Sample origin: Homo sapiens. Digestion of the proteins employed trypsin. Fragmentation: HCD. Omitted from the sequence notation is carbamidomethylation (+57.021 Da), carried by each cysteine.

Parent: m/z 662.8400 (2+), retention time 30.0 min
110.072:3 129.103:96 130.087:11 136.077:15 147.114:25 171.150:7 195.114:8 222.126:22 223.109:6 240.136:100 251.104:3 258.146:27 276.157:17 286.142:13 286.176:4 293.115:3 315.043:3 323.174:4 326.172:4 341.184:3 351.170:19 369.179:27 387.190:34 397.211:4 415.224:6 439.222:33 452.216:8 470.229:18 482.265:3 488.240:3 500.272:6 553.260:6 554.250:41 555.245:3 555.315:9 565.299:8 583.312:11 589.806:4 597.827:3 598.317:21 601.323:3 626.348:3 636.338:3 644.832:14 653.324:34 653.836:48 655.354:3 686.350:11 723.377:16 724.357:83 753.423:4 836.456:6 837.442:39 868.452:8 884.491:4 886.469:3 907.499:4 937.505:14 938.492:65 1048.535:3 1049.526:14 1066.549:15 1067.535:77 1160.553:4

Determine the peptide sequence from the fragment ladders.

With a charge of 2+, the precursor at m/z 662.8400 amounts to 1323.665 Da as a neutral molecule.

Stepping through the y ions from the C-terminus, beginning from water plus a proton (19.018):
y1 147.114: +128.096 = K
y2 276.157: +129.043 = E
y3 439.222: +163.065 = Y
y4 554.250: +115.028 = a mass that would fit D
y5 653.324: +99.074 = V
y6 724.357: +71.033 = A
y7 837.442: +113.085 = L/I
y8 938.492: +101.050 = T
y9 1067.535: +129.043 = E
What remains between the final y ion and the whole peptide (MH+)? 257.14 = a gap that may be E + K, or R + T (this step gives no order)

Beginning at a proton (1.007), read the b ions from the N-terminus:
b2 258.146: +257.139 = a gap that may be E + K, or R + T (this step gives no order)
b3 387.190: +129.044 = E
b4 488.240: +101.050 = T
b5 601.323: +113.083 = L/I
b 1049.526: +448.203 = a gap that this step does not resolve
Gap between the last b ion and the whole peptide (MH+, less water): 257.14 = a gap that may be A + W, or E + K, or R + T (this step gives no order)

The steps fix <gap 257.139>ETLAV<gap 115.028>YEK, where a mass stands for residues that they leave open. L is written for L/I.

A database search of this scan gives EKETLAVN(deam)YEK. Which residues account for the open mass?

The gap of 257.139 is EK, calculated 257.138.
The gap of 115.028 is N(deam), calculated 115.027.
Peptide mass: 1323.656 Da (calculated).

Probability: 0.99
Assigned peaks: b2-H2O = 240.136, y1-H2O = 129.103, y6 = 724.357, y9 = 1067.535, y8 = 938.492, parent-H2O++ = 653.836, y4 = 554.250, y7 = 837.442, y5 = 653.324, b3 = 387.190, y3 = 439.222, b3-H2O = 369.179, b2 = 258.146, y1 = 147.114, y10++ = 598.317, b4-H2O = 470.229, y2 = 276.157, imm. Y = 136.077, b9 = 1049.526, int AVN(deam) = 286.142, y1-NH3 = 130.087, b5-H2O = 583.312, b8-H2O = 868.452, int ETLA = 415.224, int TLA = 286.176, b10-H2O = 1160.553, b7-H2O = 753.423, y10-NH3++ = 589.806, int YE = 293.115, b5 = 601.323, b4 = 488.240